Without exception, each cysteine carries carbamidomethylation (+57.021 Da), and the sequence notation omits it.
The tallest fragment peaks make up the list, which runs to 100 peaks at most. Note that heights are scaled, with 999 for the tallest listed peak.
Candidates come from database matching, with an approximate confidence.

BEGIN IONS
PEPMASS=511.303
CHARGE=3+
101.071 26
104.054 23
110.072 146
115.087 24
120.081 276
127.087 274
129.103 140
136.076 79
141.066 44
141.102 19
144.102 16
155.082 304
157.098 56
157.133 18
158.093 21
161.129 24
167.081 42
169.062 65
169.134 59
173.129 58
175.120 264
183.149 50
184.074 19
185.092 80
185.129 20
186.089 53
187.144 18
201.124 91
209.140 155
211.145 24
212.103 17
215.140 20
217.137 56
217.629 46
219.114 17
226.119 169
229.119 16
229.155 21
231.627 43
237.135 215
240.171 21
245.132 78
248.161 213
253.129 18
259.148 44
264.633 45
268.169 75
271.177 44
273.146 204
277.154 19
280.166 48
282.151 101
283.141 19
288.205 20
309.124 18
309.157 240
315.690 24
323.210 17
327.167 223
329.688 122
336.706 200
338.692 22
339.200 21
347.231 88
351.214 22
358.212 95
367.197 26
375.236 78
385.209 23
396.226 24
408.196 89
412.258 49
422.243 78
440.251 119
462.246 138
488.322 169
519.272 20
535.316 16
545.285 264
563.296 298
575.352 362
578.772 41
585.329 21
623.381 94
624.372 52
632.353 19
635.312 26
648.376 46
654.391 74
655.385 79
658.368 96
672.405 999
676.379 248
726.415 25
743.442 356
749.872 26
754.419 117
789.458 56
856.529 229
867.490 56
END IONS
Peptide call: HVPQTLLAPSLSLR
Confidence: near certain, 99%
Calculated mass: 1530.8882 Da
Backbone bonds with an ion: 11 of 13
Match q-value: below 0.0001
Precursor neutral mass: 1530.887 Da
Marked peaks:
175.120 y1
288.205 y2
375.236 y3
488.322 y4
575.352 y5
672.405 y6
336.706 y6 2+
743.442 y7
856.529 y8
237.135 b2
462.246 b4
231.627 b4 2+
563.296 b5
282.151 b5 2+
676.379 b6
338.692 b6 2+
789.458 b7
158.093 y1-NH3
271.177 y2-NH3
358.212 y3-NH3
654.391 y6-H2O
655.385 y6-NH3
726.415 y7-NH3
545.285 b5-H2O
273.146 b5-H2O 2+
658.368 b6-H2O
329.688 b6-H2O 2+
422.243 b8-NH3 2+
209.140 a2
157.098 int(PS-CO)
157.133 int(LA-CO)
167.081 int(PS-H2O)
173.129 int(SL-CO)
185.092 int(PS)
185.129 int(LA)
187.144 int(TL-CO)
201.124 int(SL)
215.140 int(TL)
226.119 int(PQ)
309.157 int(PQT-H2O)
327.167 int(PQT)
385.209 int(PSLS)
440.251 int(PQTL)
624.372 int(PQTLLA)
101.071 imm. Q
110.072 imm. H

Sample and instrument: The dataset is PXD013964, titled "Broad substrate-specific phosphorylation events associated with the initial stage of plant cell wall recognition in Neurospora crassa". This one is from Neurospora crassa. Sample details: strain: FGSC 2489; genotype: wild type; medium: Vogel's salts, pre-grown on 2% sucrose; treatment: D-xylose; dose: 2 mM; time: 2 minute. Cleavage enzyme: trypsin. Which instrument? Q Exactive.